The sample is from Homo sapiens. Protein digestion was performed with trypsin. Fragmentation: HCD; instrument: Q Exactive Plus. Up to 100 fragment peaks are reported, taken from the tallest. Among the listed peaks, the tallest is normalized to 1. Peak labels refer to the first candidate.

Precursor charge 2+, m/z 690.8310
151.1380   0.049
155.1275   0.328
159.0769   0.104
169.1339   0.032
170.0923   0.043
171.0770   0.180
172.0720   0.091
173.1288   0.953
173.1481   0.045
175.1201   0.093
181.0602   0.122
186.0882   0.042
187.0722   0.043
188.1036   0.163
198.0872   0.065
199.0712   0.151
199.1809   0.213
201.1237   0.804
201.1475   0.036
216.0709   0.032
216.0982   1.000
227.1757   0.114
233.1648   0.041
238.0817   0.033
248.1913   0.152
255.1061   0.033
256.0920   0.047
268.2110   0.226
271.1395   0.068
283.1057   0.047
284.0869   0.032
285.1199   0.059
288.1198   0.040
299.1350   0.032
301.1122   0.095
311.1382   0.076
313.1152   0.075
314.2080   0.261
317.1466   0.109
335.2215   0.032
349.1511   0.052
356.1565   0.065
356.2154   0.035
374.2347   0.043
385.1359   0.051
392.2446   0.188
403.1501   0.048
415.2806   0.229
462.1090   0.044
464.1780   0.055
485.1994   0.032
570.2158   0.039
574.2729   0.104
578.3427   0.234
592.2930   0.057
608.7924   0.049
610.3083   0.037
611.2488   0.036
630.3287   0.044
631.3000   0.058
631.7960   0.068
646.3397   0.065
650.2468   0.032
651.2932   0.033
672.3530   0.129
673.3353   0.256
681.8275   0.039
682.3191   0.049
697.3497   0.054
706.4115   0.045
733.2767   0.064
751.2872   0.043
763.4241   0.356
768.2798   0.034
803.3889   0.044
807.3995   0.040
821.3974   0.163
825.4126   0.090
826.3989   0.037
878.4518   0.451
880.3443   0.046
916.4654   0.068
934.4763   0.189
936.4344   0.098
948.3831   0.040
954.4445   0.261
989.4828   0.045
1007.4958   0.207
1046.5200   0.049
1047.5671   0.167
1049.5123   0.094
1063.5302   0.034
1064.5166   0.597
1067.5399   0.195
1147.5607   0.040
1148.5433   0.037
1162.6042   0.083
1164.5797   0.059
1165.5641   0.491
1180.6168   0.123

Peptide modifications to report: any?
Modified: yes (a heavy SILAC label on K12).

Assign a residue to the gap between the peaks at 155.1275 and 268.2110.
A difference of 113.0835 is observed; it matches leucine or isoleucine (L/I), residue mass 113.0841.

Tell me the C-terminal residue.
Lysine, written K.

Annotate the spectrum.
155.1275 = y_1, 159.0769 = int TG, 186.0882 = int GQ, 187.0722 = int GE, 188.1036 = a_2, 198.0872 = b_2-H2O, 199.0712 = b_2-NH3, 216.0982 = b_2, 268.2110 = y_2, 288.1198 = int TGE, 299.1350 = b_3-H2O, 301.1122 = int DGQ, 311.1382 = int YF, 317.1466 = b_3, 349.1511 = int GQY, 356.1565 = b_4-H2O, 403.1501 = int TGED, 415.2806 = y_3, 464.1780 = int DGQY, 485.1994 = b_5-H2O, 578.3427 = y_4, 631.3000 = y_11-H2O++, 631.7960 = y_11-NH3++, 681.8275 = p-H2O++, 682.3191 = p-NH3++, 763.4241 = y_6, 878.4518 = y_7, 989.4828 = y_8-H2O, 1007.4958 = y_8, 1064.5166 = y_9, 1147.5607 = y_10-H2O, 1148.5433 = y_10-NH3, 1165.5641 = y_10

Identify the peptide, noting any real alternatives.
TNTGEDGQYFLK(+8) (prob. 99%)

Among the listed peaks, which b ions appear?
b2 and b3.

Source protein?
RNA-binding protein Nova-1 (NOVA1, P51513), residues 42 to 53.